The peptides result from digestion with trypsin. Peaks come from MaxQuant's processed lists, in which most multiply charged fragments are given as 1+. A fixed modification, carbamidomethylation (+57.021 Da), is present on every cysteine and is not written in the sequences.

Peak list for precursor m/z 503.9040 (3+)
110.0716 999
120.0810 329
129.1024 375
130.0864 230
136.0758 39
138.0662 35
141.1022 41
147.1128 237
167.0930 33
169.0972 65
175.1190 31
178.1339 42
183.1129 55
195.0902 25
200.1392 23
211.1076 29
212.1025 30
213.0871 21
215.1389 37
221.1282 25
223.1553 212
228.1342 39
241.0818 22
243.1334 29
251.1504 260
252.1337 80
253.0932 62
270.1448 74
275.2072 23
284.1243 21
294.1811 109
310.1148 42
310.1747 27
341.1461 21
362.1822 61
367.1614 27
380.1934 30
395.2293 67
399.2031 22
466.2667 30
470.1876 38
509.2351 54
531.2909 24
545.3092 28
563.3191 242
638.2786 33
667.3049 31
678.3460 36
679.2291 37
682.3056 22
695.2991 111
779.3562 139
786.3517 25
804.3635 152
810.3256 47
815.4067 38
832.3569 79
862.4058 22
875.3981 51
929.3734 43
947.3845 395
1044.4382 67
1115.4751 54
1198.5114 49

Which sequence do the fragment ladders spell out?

A precursor at m/z 503.9040 with charge 3+ means a neutral mass of 1508.690 Da.

y ladder, read from the C-terminal end, beginning with water plus a proton (19.018):
y1 147.1128: +128.0950 = K
y2 294.1811: +147.0683 = F
y3 395.2293: +101.0482 = T
y4 466.2667: +71.0374 = A
y5 563.3191: +97.0524 = P
y6 678.3460: +115.0269 = D
y7 815.4067: +137.0607 = H
MH+ - last y ion: 694.29 = unidentified residues

Series: b; read from: N-terminus; start: a proton (1.007):
b2 251.1504: +250.1431 = perhaps H + L/I (order unknown)
b3 380.1934: +129.0430 = E
b4 509.2351: +129.0417 = E
b5 638.2786: +129.0435 = E
b6 695.2991: +57.0205 = G
b7 832.3569: +137.0578 = H
b8 947.3845: +115.0276 = D
b9 1044.4382: +97.0537 = P
b10 1115.4751: +71.0369 = A
From the end of the b ladder to the whole peptide (MH+, less water): 376.21 = unidentified residues

So far the sequence reads <gap 250.1431>EEEGHDPATFK, with masses in place of the unread parts.

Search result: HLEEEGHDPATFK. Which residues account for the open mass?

The gap of 250.1431 is HL, calculated 250.143.
The whole peptide comes to 1508.690 Da, against 1508.690 measured.

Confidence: confident, 99%
Fragment matches: 110.0716 (H immonium), 120.0810 (F immonium), 129.1024 (y_1-18), 130.0864 (y_1-17), 141.1022 (int PA-28), 147.1128 (y_1), 169.0972 (int PA), 213.0871 (int DP), 215.1389 (int LE-28), 223.1553 (a_2), 243.1334 (int LE), 251.1504 (b_2), 252.1337 (int PAT-18), 253.0932 (int HD), 270.1448 (int PAT), 284.1243 (int DPA), 294.1811 (y_2), 310.1148 (int GHD), 362.1822 (b_3-18), 380.1934 (b_3), 395.2293 (y_3), 399.2031 (y_7-18^2), 466.2667 (y_4), 509.2351 (b_4), 545.3092 (y_5-18), 563.3191 (y_5), 638.2786 (b_5), 667.3049 (a_6), 678.3460 (y_6), 682.3056 (b_12^2), 695.2991 (b_6), 804.3635 (a_7), 815.4067 (y_7), 832.3569 (b_7), 929.3734 (b_8-18), 947.3845 (b_8), 1044.4382 (b_9), 1115.4751 (b_10), 1198.5114 (b_11-18)